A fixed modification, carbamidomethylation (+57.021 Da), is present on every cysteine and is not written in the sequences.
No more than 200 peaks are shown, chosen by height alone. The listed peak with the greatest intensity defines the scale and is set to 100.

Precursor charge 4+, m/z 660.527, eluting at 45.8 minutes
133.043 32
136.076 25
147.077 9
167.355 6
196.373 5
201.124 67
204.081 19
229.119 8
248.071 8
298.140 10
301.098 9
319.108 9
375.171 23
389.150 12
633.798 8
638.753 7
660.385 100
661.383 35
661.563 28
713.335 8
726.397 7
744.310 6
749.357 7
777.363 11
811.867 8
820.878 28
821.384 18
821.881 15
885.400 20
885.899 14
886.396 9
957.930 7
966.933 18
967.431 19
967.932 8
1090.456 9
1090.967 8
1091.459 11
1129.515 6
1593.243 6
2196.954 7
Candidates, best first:
1. DLCASCYESGATTTRHTTDHPMQ (90%)
Modifications: only the fixed ones | Theoretical neutral mass: 2638.0846 Da | Intensity explained: 61% | Backbone bonds with an ion: 10 of 22 | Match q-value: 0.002 | Observed mass: 2638.079 Da | Termini: one end was not made by the enzyme | Stretches of unproven order: D1-L2, S5-C6, G10-A11, T12-H20, P21-M22
Matched peaks: {"147.077": "y1", "375.171": "y3", "713.335": "y12 2+", "777.363": "y14 2+", "820.878": "y15 2+", "885.400": "y16 2+", "966.933": "y17 2+", "1090.456": "y19 2+", "229.119": "b2", "389.150": "b3", "811.867": "y15-H2O 2+", "957.930": "y17-H2O 2+", "201.124": "a2", "248.071": "internal-SC", "301.098": "internal-CAS-H2O", "319.108": "internal-CAS", "133.043": "Imm-C(cam)", "136.076": "Imm-Y", "821.384": "y15 2+ isotope", "821.881": "y15 2+ 2nd isotope", "885.899": "y16 2+ isotope", "886.396": "y16 2+ 2nd isotope", "967.431": "y17 2+ isotope", "967.932": "y17 2+ 2nd isotope", "1090.967": "y19 2+ isotope", "1091.459": "y19 2+ 2nd isotope"}

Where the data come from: For digestion, Asp-N was used. The peptide ions were fragmented by HCD; the mass spectrometer was Orbitrap Exploris 480.